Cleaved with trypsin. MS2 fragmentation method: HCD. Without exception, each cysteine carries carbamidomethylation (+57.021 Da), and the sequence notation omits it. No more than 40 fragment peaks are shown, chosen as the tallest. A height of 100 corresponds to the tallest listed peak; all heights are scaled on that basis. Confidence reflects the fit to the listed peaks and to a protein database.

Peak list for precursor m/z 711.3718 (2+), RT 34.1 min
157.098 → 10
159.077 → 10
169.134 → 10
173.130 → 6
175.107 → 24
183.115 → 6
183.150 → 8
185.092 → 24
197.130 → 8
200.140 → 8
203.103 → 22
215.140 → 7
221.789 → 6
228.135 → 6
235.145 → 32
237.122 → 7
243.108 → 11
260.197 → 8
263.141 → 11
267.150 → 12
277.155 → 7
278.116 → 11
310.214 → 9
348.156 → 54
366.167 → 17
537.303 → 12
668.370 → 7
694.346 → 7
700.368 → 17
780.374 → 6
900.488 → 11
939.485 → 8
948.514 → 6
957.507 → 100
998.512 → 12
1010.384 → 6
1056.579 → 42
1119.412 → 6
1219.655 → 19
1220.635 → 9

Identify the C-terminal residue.
Lysine (K).

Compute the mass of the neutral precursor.
With 1.00728 as the proton mass, (m/z − 1.00728) × 2 = 1420.729 Da.

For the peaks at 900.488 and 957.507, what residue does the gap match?
The match is glycine (G): gap 57.019, residue mass 57.021.

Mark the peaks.
260.197 y2
537.303 y4
700.368 y5
900.488 y7
957.507 y8
1056.579 y9
1219.655 y10
203.103 b2
366.167 b3
939.485 y8-H2O
185.092 b2-H2O
348.156 b3-H2O
175.107 a2
157.098 int(VG)
235.145 int(YV-CO)
263.141 int(YV)
277.155 int(LY)
278.116 int(YN)

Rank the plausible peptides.
TTYVGSLYNYLK
Probability correct: 0.99